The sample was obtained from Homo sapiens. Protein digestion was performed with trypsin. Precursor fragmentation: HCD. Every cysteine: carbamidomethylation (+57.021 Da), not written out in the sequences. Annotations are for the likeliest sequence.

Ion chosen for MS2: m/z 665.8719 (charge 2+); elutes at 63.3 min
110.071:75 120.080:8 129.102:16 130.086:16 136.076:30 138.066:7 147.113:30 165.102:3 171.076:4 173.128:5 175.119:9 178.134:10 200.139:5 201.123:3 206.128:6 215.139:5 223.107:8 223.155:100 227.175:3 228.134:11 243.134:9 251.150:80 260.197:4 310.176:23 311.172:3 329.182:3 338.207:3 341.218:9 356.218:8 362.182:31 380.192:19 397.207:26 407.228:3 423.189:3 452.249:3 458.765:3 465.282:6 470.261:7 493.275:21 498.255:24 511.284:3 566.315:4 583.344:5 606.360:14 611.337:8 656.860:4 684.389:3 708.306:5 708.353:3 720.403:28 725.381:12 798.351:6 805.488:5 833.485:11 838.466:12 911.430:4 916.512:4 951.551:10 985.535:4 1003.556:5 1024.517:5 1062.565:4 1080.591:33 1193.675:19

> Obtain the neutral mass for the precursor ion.
The neutral mass is 1329.729 Da, from (m/z − 1.00728) × 2.

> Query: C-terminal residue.
Lysine (K)

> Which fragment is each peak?
110.07	immonium H
129.10	y1-H2O
130.09	y1-NH3
136.08	immonium Y
147.11	y1
200.14	int LN-CO
215.14	int LT
223.16	a2
227.18	int LL
228.13	int LN
243.13	int LE
251.15	b2
310.18	y2
311.17	int NLT-H2O
329.18	int NLT
338.21	int LEL-H2O
341.22	int LLN
356.22	int LEL
362.18	b3-H2O
380.19	b3
397.21	y3
458.77	b8-H2O(2+)
465.28	a4
470.26	int ELLN
493.28	b4
498.26	y4
511.28	b9(2+)
606.36	b5
611.34	y5
656.86	prec-H2O(2+)
708.35	y6-NH3
720.40	b6
725.38	y6
805.49	a7
833.49	b7
838.47	y7
951.55	y8
1003.56	b9-H2O
1080.59	y9
1193.68	y10

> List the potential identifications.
{"HLELLNLTSYK": "99%"}